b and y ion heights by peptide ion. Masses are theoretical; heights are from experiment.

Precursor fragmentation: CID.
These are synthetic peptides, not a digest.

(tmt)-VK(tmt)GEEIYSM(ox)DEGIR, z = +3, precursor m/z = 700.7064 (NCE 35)
345.224 [2] (y3)
436.784 [2] (b4^2+)
474.267 [7] (y4)
501.305 [3] (b5^2+)
557.847 [4] (b6^2+)
639.379 [3] (b7^2+)
679.301 [100] (y11^2+)
682.895 [2] (b8^2+)
813.926 [8] (b10^2+)
878.447 [2] (b11^2+)
886.440 [1] (y13^2+)
906.958 [2] (b12^2+)
963.500 [2] (b13^2+)
986.425 [1] (y8)

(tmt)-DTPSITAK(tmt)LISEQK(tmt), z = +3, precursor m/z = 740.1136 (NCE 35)
345.197 [43] (b1)
376.276 [30] (y1)
417.250 [1] (y5^2+)
446.245 [24] (b2)
473.792 [2] (y6^2+)
504.334 [30] (y2)
543.298 [3] (b3)
630.330 [11] (b4)
633.377 [18] (y3)
636.882 [90] (b8^2+)
652.421 [24] (y7^2+)
687.940 [22] (y8^2+)
693.424 [100] (b9^2+)
720.409 [83] (y4)
743.414 [3] (b5)
749.966 [34] (b10^2+)
793.482 [27] (b11^2+)
795.006 [8] (y10^2+)
833.493 [44] (y5)
838.522 [9] (y11^2+)
844.461 [18] (b6)
858.003 [48] (b12^2+)
887.048 [64] (y12^2+)
915.498 [20] (b7)
922.032 [39] (b13^2+)
937.572 [91] (y13^2+)
946.577 [29] (y6)
1272.756 [1] (b8)
1303.835 [3] (y7)
1374.872 [2] (y8)
1385.840 [1] (b9)
1475.920 [2] (y9)
1498.925 [3] (b10)

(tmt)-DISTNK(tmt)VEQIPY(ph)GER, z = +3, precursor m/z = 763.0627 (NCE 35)
345.197 [13] (b1)
361.183 [2] (y3)
458.281 [5] (b2)
545.313 [12] (b3)
559.335 [23] (b6^2+)
604.213 [3] (y4)
608.869 [19] (b7^2+)
646.361 [2] (b4)
673.390 [32] (b8^2+)
701.265 [56] (y5)
737.419 [100] (b9^2+)
793.961 [71] (b10^2+)
814.349 [15] (y6)
821.414 [5] (y11^2+)
842.488 [2] (b11^2+)
871.937 [3] (y12^2+)
915.453 [13] (y13^2+)
964.003 [6] (b12^2+)
971.995 [20] (y14^2+)
992.513 [3] (b13^2+)
1057.035 [22] (b14^2+)
1071.451 [3] (y8)
1170.519 [5] (y9)
1345.773 [1] (b8)
1473.831 [2] (b9)
1586.915 [4] (b10)

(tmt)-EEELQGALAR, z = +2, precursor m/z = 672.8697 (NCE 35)
244.153 [3] (y5^2+)
246.156 [5] (y2)
359.240 [35] (y3)
430.277 [19] (y4)
487.299 [22] (y5)
488.255 [35] (b2)
493.767 [15] (y9^2+)
615.357 [25] (y6)
617.298 [55] (b3)
728.441 [84] (y7)
730.382 [34] (b4)
857.484 [42] (y8)
858.441 [53] (b5)
915.462 [11] (b6)
986.527 [100] (y9)
1099.583 [34] (b8)
1170.620 [47] (b9)

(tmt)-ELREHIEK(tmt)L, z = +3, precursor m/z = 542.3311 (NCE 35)
314.703 [18] (b3^2+)
359.213 [28] (b1)
366.247 [2] (y4^2+)
379.224 [18] (b4^2+)
434.776 [11] (y5^2+)
447.753 [26] (b5^2+)
472.297 [7] (b2)
489.360 [56] (y2)
499.298 [36] (y6^2+)
568.817 [31] (b7^2+)
577.348 [6] (y7^2+)
618.402 [55] (y3)
628.398 [6] (b3)
633.890 [100] (y8^2+)
731.486 [30] (y4)
757.441 [3] (b4)
868.545 [19] (y5)
894.500 [4] (b5)
997.588 [6] (y6)
1136.626 [2] (b7)

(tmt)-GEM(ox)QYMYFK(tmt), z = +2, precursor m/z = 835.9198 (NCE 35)
287.192 [9] (b1)
376.276 [88] (y1)
416.234 [58] (b2)
490.759 [2] (y5^2+)
523.344 [86] (y2)
563.270 [14] (b3)
628.306 [12] (y7^2+)
686.407 [100] (y3)
691.328 [28] (b4)
692.828 [10] (y8^2+)
817.448 [96] (y4)
854.392 [24] (b5)
980.511 [59] (y5)
985.432 [53] (b6)
1108.570 [29] (y6)
1148.495 [52] (b7)
1255.605 [21] (y7)
1295.564 [41] (b8)
1384.648 [4] (y8)

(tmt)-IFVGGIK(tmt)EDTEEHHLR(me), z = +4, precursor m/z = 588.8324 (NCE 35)
189.135 [8] (y1)
220.142 [4] (y3^2+)
288.672 [15] (y4^2+)
302.219 [13] (y2)
312.495 [1] (y7^3+)
343.254 [7] (b1)
350.837 [1] (y8^3+)
353.193 [8] (y5^2+)
417.714 [3] (y6^2+)
439.278 [42] (y3)
468.238 [43] (y7^2+)
490.323 [20] (b2)
512.937 [7] (y10^3+)
525.752 [6] (y8^2+)
550.632 [5] (y11^3+)
569.639 [9] (y12^3+)
576.336 [29] (y4)
621.669 [4] (y14^3+)
638.684 [15] (b13^3+)
646.413 [8] (b4)
651.913 [11] (b8^2+)
670.692 [6] (y15^3+)
684.370 [14] (b14^3+)
703.434 [17] (b5)
705.379 [19] (y5)
709.426 [100] (b9^2+)
722.065 [7] (b15^3+)
759.950 [8] (b10^2+)
768.902 [14] (y10^2+)
816.518 [7] (b6)
824.472 [40] (b11^2+)
825.444 [13] (y11^2+)
834.422 [9] (y6)
853.955 [2] (y12^2+)
882.466 [4] (y13^2+)
888.993 [43] (b12^2+)
932.000 [2] (y14^2+)
935.469 [7] (y7)
957.522 [6] (b13^2+)
1005.534 [3] (y15^2+)
1050.496 [3] (y8)
1179.539 [2] (y9)

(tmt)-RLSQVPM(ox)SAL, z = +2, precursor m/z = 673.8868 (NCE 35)
290.171 [1] (y3)
386.271 [6] (b1)
407.261 [8] (b5^2+)
437.206 [2] (y4)
455.787 [8] (b6^2+)
499.355 [4] (b2)
529.305 [10] (b7^2+)
534.259 [54] (y5)
572.821 [24] (b8^2+)
586.387 [7] (b3)
608.339 [90] (b9^2+)
633.328 [31] (y6)
714.446 [15] (b4)
813.514 [100] (b5)
848.418 [1] (y8)
1057.603 [3] (b7)
1144.635 [1] (b8)

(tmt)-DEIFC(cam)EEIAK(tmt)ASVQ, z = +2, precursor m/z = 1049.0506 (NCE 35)
345.197 [11] (b1)
474.240 [23] (b2)
587.324 [23] (b3)
734.392 [15] (b4)
761.472 [14] (y5)
832.509 [18] (y6)
847.447 [100] (b10^2+)
876.956 [1] (y13^2+)
882.966 [82] (b11^2+)
894.423 [9] (b5)
926.482 [89] (b12^2+)
945.593 [12] (y7)
976.016 [65] (b13^2+)
1023.465 [15] (b6)
1074.636 [9] (y8)
1152.508 [29] (b7)
1203.678 [7] (y9)
1265.592 [24] (b8)
1336.629 [17] (b9)
1363.709 [12] (y10)
1510.777 [15] (y11)
1623.861 [4] (y12)
1693.887 [1] (b10)
1752.904 [5] (y13)
1851.956 [1] (b12)

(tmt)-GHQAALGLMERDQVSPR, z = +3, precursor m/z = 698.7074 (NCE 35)
272.172 [7] (y2)
276.658 [12] (b3^2+)
287.192 [7] (b1)
312.177 [18] (b4^2+)
347.695 [23] (b5^2+)
359.204 [10] (y3)
404.237 [6] (b6^2+)
424.251 [12] (b2)
429.233 [30] (y7^2+)
432.748 [31] (b7^2+)
458.272 [6] (y4)
489.290 [8] (b8^2+)
493.754 [1] (y8^2+)
552.309 [7] (b3)
554.810 [2] (b9^2+)
559.275 [4] (y9^2+)
586.331 [98] (y5)
615.817 [6] (y10^2+)
619.332 [7] (b10^2+)
623.346 [14] (b4)
644.327 [13] (y11^2+)
736.388 [8] (y13^2+)
754.896 [100] (b12^2+)
771.906 [13] (y14^2+)
807.467 [7] (b6)
818.925 [24] (b13^2+)
835.936 [8] (y15^2+)
864.489 [15] (b7)
868.459 [26] (b14^2+)
904.465 [17] (y16^2+)
911.975 [32] (b15^2+)
960.502 [29] (b16^2+)
977.573 [4] (b8)
1108.614 [2] (b9)
1237.656 [12] (b10)
1400.731 [1] (y12)